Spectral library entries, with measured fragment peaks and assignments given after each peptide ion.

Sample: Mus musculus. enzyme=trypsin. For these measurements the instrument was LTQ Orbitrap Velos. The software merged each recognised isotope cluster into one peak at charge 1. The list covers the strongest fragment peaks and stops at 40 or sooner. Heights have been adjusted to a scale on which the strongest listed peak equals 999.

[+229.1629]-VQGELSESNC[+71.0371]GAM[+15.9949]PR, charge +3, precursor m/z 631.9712
102.055	313	E immonium
147.059	186	?
151.521	74	?
175.119	118	y1
199.071	94	SE-H2O internal
202.078	84	?
217.084	126	SE internal
230.171	122	whole tag
272.174	307	y2
287.314	72	?
322.186	121	?
329.240	131	b1
361.152	74	?
370.695	84	?
409.698	91	?
413.236	109	?
419.207	149	y3
457.300	135	b2
483.272	176	y5-CH4SO
514.323	215	b3
530.142	75	?
547.265	559	y5
612.667	176	?
615.375	136	?
643.364	999	b4
657.311	196	y6-CH4SO
721.307	235	y6
756.447	476	b5
771.357	129	y7-CH4SO
796.440	73	?
825.467	214	b6-H2O
835.378	129	?
843.478	221	b6
858.405	141	?
872.156	82	?
922.389	256	y8
972.528	191	b7
1004.990	73	?
1040.280	81	?
1173.612	140	b9
Confidence: 99%

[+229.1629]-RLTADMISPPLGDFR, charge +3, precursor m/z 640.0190
110.070	348	?
120.080	407	F immonium
157.096	77	?
175.117	107	y1
185.128	87	?
230.169	164	whole tag
248.178	98	?
322.185	719	y2
352.688	144	y6(2+)
376.272	185	?
404.236	167	?
409.196	92	?
457.722	124	?
480.244	144	PPLGD internal
501.804	137	?
515.795	253	b7(2+)
523.341	259	?
569.418	227	?
607.833	79	b9(2+)
634.015	88	precursor-H2O(3+)
670.407	355	?
704.368	445	y6
720.389	100	?
786.461	685	b5
801.419	999	y7
807.467	257	?
817.383	579	?
888.445	369	y8
897.435	82	?
906.541	227	?
917.500	430	b6
1013.505	167	?
1099.609	111	b8-H2O
1112.573	167	?
1117.604	116	?
1117.616	289	b8
1132.569	134	y10
1249.610	80	?
1596.846	135	b13
1918.023	822	precursor
Confidence: 99%

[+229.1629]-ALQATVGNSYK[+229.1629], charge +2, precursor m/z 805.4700
143.007	35	?
230.174	560	whole tag
273.217	121	a1
301.212	379	b1
312.390	38	?
376.283	141	y1
386.301	105	a2
391.909	44	?
414.298	383	b2
435.724	37	?
514.367	60	a3
539.347	64	y2
542.358	304	b3
601.406	39	?
613.397	188	b4
626.385	115	y3
686.446	55	a5
714.442	141	b5
715.459	52	?
740.425	84	y4
771.409	43	?
795.511	41	b6-H2O
796.979	93	precursor-NH3(2+)
797.452	358	y5
813.521	74	b6
870.532	50	b7
896.524	174	y6
923.570	39	?
984.578	46	b8
997.572	223	y7
1038.734	38	?
1068.607	218	y8
1071.612	33	b9
1179.608	50	?
1196.670	176	y9
1309.763	73	y10
1380.759	53	?
1451.845	142	?
1452.824	637	?
1609.957	999	precursor
Confidence: 99%